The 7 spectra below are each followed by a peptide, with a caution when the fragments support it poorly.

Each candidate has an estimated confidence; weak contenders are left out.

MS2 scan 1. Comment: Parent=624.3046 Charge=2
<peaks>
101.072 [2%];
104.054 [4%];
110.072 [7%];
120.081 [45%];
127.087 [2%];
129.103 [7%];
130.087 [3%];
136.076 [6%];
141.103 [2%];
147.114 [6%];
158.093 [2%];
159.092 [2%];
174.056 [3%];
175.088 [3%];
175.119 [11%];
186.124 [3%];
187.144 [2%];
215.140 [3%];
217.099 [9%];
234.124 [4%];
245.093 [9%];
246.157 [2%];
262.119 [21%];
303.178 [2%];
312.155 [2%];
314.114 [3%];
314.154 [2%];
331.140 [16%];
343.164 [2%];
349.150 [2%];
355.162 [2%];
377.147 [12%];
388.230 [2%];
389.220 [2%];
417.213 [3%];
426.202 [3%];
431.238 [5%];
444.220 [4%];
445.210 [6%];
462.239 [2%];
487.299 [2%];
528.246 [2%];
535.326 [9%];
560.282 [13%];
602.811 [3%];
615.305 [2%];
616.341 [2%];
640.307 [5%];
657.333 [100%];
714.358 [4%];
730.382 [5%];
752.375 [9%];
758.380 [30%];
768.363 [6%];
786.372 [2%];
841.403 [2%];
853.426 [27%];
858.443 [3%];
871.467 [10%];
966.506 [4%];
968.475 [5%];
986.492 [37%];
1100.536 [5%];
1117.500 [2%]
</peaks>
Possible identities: {"FNSLT(+27.99)PEQQR": "fair, 65%", "FNS(+27.99)LTPEQQR": "speculative, 25%"}
Explained peaks (top candidate): y1 +R at 175.119, y2 +Q at 303.178, y3 +Q at 431.238, y4 +E at 560.282, y5 +P at 657.333, y6 +T(+27.99) at 786.372, y8 +SL at 986.492, y9 +N at 1100.536, b2 +FN at 262.119, b3 +S at 349.150, b4 +L at 462.239, y1-17 at 158.093, y5-17 at 640.307, y6-18 at 768.363, y8-18 at 968.475, b2-17 at 245.093, b3-18 at 331.140, b4-17 at 445.210, a2 at 234.124, precursor-18^2+ at 615.305, internal PEQ at 355.162, immonium Q at 101.072, immonium F at 120.081

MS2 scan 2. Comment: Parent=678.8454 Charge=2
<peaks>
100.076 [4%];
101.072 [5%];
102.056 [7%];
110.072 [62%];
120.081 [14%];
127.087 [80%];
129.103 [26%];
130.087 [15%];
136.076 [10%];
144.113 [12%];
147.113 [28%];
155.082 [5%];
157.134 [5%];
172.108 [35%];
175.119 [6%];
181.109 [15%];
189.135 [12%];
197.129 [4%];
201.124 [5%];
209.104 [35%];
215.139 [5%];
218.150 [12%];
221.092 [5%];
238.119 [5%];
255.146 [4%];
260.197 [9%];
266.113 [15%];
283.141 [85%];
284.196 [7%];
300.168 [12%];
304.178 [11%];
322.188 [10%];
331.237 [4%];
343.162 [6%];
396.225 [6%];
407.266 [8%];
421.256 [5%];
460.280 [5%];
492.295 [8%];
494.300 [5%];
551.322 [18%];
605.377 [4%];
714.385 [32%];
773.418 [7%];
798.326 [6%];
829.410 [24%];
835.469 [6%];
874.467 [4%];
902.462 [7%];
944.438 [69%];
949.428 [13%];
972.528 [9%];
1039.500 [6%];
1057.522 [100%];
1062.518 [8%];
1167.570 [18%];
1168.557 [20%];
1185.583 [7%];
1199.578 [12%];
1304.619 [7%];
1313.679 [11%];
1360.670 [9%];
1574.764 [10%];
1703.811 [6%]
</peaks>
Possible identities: {"K(+43.01)QIDDYGSFIK": "tentative, 60%", "(+43.01)-KQIDDYGSFIK": "speculative, 30%"}
Explained peaks (top candidate): y1 +K at 147.113, y2 +I at 260.197, y3 +F at 407.266, y4 +S at 494.300, y5 +G at 551.322, y6 +Y at 714.385, y7 +D at 829.410, y8 +D at 944.438, y9 +I at 1057.522, y10 +Q at 1185.583, b2 +K(+43.01)Q at 300.168, y1-18 at 129.103, y1-17 at 130.087, y10-18 at 1167.570, y10-17 at 1168.557, b2-17 at 283.141, b3-17 at 396.225, a1 at 144.113, internal YG at 221.092, immonium Q at 101.072, immonium F at 120.081, immonium Y at 136.076

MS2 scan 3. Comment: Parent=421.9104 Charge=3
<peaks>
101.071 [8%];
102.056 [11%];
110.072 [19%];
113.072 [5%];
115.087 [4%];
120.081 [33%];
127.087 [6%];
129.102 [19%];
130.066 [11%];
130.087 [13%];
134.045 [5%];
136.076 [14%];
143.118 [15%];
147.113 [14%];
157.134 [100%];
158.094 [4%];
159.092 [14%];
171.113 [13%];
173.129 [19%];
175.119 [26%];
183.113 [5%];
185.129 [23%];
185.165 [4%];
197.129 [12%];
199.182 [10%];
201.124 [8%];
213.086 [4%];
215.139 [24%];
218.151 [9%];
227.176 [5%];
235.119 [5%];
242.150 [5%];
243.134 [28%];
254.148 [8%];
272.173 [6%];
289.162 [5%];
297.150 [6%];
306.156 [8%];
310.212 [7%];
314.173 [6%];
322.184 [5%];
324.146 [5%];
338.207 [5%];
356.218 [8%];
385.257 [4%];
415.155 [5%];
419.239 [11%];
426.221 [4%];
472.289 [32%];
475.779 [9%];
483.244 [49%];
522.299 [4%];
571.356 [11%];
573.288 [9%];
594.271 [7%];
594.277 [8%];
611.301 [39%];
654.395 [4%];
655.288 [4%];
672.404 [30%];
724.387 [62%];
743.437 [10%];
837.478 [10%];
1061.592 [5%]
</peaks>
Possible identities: {"AIELLLQGHGGR": "firm, 99%"}
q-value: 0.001
Explained peaks: y1 +R at 175.119, y3 +GG at 289.162, y4 +H at 426.221, y5 +G at 483.244, y6 +Q at 611.301, y6^2+ at 306.156, y7 +L at 724.387, y8 +L at 837.478, y8^2+ at 419.239, y9^2+ +L at 475.779, b2 +AI at 185.129, b3 +E at 314.173, y1-17 at 158.094, y6-17 at 594.277, y10-18 at 1061.592, a2 at 157.134, internal LL-28 at 199.182, internal IE-28 at 215.139, internal LL at 227.176, internal LQ at 242.150, internal IE at 243.134, internal IEL-18 at 338.207, internal IEL at 356.218, immonium Q at 101.071, immonium E at 102.056, immonium H at 110.072

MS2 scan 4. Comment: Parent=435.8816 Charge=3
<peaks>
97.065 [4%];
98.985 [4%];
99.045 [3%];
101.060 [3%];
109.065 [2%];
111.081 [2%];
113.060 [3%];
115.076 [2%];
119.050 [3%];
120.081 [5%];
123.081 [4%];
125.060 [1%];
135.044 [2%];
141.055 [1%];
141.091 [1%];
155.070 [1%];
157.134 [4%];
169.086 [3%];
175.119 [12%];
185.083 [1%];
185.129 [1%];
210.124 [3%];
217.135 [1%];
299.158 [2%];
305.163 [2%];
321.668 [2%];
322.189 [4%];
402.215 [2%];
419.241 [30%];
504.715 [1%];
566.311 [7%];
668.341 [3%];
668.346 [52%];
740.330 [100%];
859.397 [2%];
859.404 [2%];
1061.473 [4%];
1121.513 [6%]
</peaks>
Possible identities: {"ALLAAFDFPFR with a calcium ion in place of two protons (+37.947 Da) (unlocalised)": "good, 90%"}
Explained peaks: y1 +R at 175.119, y2 +F at 322.189, y3 +P at 419.241, y3^2+ at 210.124, y4 +F at 566.311, y8^2+ at 504.715, y9 +L at 1121.513, b2 +AL at 185.129, b7 at 740.330, y2-17 at 305.163, y3-17 at 402.215, a2 at 157.134, immonium F at 120.081

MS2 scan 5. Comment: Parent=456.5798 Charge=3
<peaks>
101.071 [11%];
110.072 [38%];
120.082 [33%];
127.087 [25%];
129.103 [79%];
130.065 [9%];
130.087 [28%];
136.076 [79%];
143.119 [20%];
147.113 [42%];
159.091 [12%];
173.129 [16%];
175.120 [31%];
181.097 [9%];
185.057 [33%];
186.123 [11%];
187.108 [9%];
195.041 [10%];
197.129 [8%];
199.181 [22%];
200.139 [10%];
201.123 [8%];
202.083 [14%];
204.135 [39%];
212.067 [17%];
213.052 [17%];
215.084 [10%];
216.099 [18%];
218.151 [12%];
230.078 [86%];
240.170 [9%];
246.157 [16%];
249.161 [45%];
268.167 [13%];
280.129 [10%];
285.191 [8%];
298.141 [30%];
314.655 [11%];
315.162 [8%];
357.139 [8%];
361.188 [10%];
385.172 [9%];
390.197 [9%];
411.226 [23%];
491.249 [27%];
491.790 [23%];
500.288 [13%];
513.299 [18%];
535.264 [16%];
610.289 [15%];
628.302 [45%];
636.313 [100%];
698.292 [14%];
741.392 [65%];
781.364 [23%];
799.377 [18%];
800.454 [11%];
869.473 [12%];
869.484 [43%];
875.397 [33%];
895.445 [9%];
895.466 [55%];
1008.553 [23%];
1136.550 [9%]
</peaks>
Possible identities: {"DNIIK(+43.01)LHTGEGK": "tentative, 60%"}
Explained peaks: y1 +K at 147.113, y2 +G at 204.135, y4 +GE at 390.197, y5 +T at 491.249, y6 +H at 628.302, y6^2+ at 314.655, y7 +L at 741.392, y9^2+ +IK(+43.01) at 513.299, b2 +DN at 230.078, y1-18 at 129.103, y1-17 at 130.087, y2-18 at 186.123, y2-17 at 187.108, y6-18 at 610.289, y8-17 at 895.466, y9-17 at 1008.553, b2-18 at 212.067, b2-17 at 213.052, a2 at 202.083, a3 at 315.162, immonium H at 110.072

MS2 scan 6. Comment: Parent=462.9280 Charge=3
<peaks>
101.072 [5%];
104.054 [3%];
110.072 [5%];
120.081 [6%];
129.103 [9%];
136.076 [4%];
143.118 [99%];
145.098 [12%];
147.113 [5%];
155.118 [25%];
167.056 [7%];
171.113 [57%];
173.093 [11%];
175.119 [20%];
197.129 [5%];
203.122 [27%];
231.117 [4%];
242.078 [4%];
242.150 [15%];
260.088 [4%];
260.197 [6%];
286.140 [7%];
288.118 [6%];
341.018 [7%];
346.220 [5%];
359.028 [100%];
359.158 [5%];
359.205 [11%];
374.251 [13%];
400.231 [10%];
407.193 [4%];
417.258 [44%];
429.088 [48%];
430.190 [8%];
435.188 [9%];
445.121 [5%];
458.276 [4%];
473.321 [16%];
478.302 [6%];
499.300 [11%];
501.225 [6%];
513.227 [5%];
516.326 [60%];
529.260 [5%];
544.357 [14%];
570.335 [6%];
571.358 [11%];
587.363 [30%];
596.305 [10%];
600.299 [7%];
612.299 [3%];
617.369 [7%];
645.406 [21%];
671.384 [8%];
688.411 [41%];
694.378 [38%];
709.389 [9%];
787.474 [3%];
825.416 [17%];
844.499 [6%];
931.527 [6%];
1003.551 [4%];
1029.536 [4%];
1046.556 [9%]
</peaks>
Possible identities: {"AVAVDSGVTAVAK(+43.01)R": "good, 90%"}
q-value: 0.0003
Explained peaks: y1 +R at 175.119, y2 +K(+43.01) at 346.220, y3 +A at 417.258, y4 +V at 516.326, y5 +A at 587.363, y6 +T at 688.411, y7 +V at 787.474, y8 +G at 844.499, y9 +S at 931.527, y10 +D at 1046.556, b2 +AV at 171.113, b3 +A at 242.150, b7 at 600.299, y3-17 at 400.231, y4-17 at 499.300, y5-17 at 570.335, y6-17 at 671.384, y10-17 at 1029.536, a2 at 143.118, internal TA-28 at 145.098, internal TA at 173.093, internal DSG-18 at 242.078, internal DSG at 260.088, internal AVD at 286.140, internal VDSG at 359.158

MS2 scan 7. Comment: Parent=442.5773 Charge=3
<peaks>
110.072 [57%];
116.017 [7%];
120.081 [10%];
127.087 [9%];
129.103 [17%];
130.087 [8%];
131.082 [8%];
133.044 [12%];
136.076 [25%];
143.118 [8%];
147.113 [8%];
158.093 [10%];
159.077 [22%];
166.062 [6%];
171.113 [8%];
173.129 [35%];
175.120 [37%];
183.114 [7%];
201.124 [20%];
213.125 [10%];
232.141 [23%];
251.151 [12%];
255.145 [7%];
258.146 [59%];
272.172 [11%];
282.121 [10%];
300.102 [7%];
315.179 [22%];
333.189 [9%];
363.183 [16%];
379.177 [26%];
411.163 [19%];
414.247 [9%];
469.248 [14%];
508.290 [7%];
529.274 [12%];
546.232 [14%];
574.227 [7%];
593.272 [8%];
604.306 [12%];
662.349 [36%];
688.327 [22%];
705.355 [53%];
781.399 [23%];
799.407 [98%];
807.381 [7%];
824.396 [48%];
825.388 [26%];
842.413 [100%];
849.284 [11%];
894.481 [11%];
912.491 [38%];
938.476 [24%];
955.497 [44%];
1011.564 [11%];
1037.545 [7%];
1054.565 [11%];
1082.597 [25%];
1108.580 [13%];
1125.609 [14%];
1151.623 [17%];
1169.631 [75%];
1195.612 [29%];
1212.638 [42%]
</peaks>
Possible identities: {"ISAVIHTEK(+43.01)ER": "good, 90%"}
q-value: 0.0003
Explained peaks: y1 +R at 175.120, y4 +EK(+43.01)E at 604.306, y5 +T at 705.355, y6 +H at 842.413, y7 +I at 955.497, y8 +V at 1054.565, y9 +A at 1125.609, y10 +S at 1212.638, b2 +IS at 201.124, y1-17 at 158.093, y5-17 at 688.327, y6-18 at 824.396, y6-17 at 825.388, y7-17 at 938.476, y7-18^2+ at 469.248, y8-17 at 1037.545, y9-17 at 1108.580, y10-17 at 1195.612, b2-18 at 183.114, a2 at 173.129, internal SA-28 at 131.082, internal AV-28 at 143.118, internal SA at 159.077, internal AV at 171.113, internal IH at 251.151, internal SAV at 258.146, immonium H at 110.072

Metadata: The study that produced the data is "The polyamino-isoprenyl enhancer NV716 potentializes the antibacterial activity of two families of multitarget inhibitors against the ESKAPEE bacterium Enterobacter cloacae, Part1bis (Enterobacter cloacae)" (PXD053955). The sample comes from Enterobacter cloacae. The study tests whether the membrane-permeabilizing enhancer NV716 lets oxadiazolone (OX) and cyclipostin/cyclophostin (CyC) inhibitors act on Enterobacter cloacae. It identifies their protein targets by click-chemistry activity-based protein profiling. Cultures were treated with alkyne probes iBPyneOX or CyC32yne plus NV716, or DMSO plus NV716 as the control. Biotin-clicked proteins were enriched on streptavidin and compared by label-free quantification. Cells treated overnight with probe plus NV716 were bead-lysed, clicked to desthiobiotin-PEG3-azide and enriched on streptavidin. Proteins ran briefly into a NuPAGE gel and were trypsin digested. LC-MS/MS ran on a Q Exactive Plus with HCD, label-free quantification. Digestion of the proteins employed trypsin. The data come from Q Exactive Plus. Note that fragments of known charge are reported as if singly charged.